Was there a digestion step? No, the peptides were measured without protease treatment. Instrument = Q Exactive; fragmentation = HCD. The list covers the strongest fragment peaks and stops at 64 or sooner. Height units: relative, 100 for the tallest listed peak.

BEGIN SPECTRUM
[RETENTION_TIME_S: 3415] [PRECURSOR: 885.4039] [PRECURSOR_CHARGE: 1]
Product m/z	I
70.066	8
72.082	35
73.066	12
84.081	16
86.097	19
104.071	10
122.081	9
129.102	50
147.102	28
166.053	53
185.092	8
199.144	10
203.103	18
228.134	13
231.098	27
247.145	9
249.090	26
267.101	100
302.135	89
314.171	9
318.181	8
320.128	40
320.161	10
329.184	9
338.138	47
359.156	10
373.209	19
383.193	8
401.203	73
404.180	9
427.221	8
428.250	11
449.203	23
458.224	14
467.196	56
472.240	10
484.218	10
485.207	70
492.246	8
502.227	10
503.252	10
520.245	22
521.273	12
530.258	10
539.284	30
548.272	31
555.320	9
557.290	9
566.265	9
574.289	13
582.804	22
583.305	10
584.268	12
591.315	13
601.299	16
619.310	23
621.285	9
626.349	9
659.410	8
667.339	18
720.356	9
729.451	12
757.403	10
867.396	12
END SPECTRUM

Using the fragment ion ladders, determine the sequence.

Neutral mass 884.397 Da (precursor m/z 885.4039, 1+).

y ions read from the C-terminal end; the starting point is water plus a proton (19.018):
y1 166.053: +147.035 = M(+15.99)
y2 267.101: +101.048 = T
y3 338.138: +71.037 = A
y4 485.207: +147.069 = F
Mass difference, last y ion to MH+: 400.20 = an unread stretch

From the N-terminus, the b series, with one proton (1.007) as its origin:
b 302.135: +301.128 = an unread stretch
b 401.203: +99.068 = V
b 548.272: +147.069 = F
b 619.310: +71.038 = A
b 720.356: +101.046 = T
Step from the final b ion to the whole peptide (MH+ - H2O): 147.04 = M(+15.99)

That gives <gap 301.128>VFATM[Oxidation]; these steps do not settle the rest.

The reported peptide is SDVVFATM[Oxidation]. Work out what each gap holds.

301.128: SDV, 301.127 by calculation
Calculated mass 884.395 Da; observed 884.397 Da.

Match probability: 99%
Matched peaks: [(72.082, "imm. V"), (166.053, "y1"), (199.144, "int VV"), (203.103, "y2-CH4SO"), (247.145, "int VF"), (249.090, "y2-H2O"), (267.101, "y2"), (302.135, "b3"), (314.171, "int DVV"), (318.181, "int VFA"), (320.128, "y3-H2O"), (320.161, "int FAT"), (338.138, "y3"), (373.209, "a4"), (383.193, "b4-H2O"), (401.203, "b4"), (467.196, "y4-H2O"), (485.207, "y4"), (530.258, "b5-H2O"), (548.272, "b5"), (566.265, "y5-H2O"), (591.315, "a6"), (601.299, "b6-H2O"), (619.310, "b6"), (720.356, "b7"), (867.396, "precursor-H2O")]